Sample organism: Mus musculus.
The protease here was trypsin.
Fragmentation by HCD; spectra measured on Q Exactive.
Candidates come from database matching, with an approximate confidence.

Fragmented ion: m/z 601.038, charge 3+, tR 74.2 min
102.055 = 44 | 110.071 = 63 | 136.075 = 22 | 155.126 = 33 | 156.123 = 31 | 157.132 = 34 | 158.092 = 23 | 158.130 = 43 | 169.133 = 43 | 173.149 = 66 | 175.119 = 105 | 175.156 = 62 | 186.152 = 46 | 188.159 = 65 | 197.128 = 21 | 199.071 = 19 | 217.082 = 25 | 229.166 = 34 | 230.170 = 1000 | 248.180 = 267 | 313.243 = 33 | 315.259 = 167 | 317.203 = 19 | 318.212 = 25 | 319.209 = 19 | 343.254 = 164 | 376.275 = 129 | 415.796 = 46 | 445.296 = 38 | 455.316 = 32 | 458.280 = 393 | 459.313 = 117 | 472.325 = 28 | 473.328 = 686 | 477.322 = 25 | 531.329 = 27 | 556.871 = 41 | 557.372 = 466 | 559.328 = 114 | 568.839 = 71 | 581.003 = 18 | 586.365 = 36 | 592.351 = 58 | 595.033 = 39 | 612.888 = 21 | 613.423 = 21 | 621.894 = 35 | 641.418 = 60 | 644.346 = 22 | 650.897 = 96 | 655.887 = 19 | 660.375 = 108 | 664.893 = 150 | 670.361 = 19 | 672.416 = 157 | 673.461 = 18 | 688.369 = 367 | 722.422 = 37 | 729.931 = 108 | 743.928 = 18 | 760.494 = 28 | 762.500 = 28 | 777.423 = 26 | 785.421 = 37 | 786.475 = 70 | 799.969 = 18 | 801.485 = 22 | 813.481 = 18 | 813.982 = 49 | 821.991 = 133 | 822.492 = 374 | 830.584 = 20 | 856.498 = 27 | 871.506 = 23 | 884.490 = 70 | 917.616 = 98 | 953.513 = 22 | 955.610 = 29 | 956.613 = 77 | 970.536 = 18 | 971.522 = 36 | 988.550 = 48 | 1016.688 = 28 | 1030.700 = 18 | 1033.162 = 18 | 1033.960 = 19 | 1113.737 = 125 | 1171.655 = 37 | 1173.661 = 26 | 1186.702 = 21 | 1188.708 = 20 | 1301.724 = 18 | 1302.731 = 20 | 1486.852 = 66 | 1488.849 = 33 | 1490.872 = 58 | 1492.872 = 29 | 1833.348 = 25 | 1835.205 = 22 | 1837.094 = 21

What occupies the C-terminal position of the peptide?
The residue is lysine (K).

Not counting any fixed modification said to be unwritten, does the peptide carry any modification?
Yes. On the peptide: a TMT 6/10/11-plex tag on the N-terminus, a TMT 6/10/11-plex tag on K8 and a TMT 6/10/11-plex tag on K10.

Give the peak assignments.
y1: 376.275
y2: 473.328
y3: 830.584
y3 2+: 415.796
y4: 917.616
y4 2+: 459.313
y5: 1016.688
y6: 1113.737
y6 2+: 557.372
y7 2+: 621.894
y8 2+: 672.416
y9 2+: 729.931
b1: 343.254
b2: 458.280
b3: 559.328
b4: 688.369
b5: 785.421
b6: 884.490
b7: 971.522
b8 2+: 664.893
y2-H2O: 455.316
y7-H2O 2+: 612.888
b4-H2O: 670.361
b7-H2O: 953.513
b8-H2O 2+: 655.887
a1: 315.259
a3: 531.329
a4: 660.375
a6: 856.498
p-H2O 3+: 595.033
int PV-CO: 169.133
int PV: 197.128
int DT-H2O: 199.071
int DT: 217.082
int SK(tmt): 445.296
int PVSK(tmt): 641.418
immonium E: 102.055
cleaved tag: 230.170

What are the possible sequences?
(tmt)-IDTEPVSK(tmt)PK(tmt) (prob. 99%)